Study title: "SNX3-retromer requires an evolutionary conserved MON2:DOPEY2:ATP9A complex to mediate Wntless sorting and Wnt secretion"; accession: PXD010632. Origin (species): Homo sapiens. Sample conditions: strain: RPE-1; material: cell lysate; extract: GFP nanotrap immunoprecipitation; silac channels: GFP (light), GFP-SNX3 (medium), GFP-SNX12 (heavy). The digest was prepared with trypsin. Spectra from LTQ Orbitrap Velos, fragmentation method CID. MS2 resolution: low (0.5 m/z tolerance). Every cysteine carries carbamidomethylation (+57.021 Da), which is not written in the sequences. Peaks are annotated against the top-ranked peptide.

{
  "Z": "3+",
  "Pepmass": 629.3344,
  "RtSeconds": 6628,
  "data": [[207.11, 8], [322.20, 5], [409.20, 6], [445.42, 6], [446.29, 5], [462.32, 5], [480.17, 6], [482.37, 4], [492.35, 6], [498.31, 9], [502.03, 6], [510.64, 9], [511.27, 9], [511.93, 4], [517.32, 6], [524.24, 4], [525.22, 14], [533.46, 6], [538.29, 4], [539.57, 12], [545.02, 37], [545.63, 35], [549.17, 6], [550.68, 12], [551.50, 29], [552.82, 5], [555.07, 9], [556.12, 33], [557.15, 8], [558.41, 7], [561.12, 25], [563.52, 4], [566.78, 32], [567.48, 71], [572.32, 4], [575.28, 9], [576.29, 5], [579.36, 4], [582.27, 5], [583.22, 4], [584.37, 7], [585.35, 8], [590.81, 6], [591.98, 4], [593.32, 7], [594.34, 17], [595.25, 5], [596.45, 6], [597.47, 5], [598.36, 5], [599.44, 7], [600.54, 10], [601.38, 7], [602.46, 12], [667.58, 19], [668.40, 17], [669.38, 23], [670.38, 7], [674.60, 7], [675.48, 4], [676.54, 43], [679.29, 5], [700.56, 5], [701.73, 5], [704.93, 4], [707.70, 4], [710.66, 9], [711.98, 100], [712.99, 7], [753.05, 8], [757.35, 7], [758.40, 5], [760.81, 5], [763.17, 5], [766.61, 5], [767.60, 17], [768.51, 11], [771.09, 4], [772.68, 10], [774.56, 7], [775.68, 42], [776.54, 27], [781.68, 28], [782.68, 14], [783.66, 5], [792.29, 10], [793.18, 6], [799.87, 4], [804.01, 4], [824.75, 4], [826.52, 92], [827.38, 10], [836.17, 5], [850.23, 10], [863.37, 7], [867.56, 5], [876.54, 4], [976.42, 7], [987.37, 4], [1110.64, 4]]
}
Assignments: 322.20 y_2 +HR[Label:13C(6)15N(4)], 409.20 y_3 +S, 669.38 y_5 +LF, 498.31 y_9²⁺, 1110.64 y_10 +D, 676.54 y_12²⁺ +QL, 711.98 y_13²⁺ +A, 775.68 y_14²⁺ +Q, 826.52 y_15²⁺ +T, 667.58 y_12-H2O²⁺, 517.32 b_5-H2O, 207.11 a_2, 556.12 y_10²⁺ or y_4, 600.54 b_12-H2O²⁺ or y_16³⁺, 670.38 y_5 13C
Top candidate: SFTQAQLDGGLVLFSHR[Label:13C(6)15N(4)]
Reliability: high
Modifications: a heavy SILAC label on R17
Mass error: +4.9 ppm
Matched intensity: 33%
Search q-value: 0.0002
Order not fixed by the main ion series: S1-F2, Q6-L7, G9-V12, L13-F14, H16-R17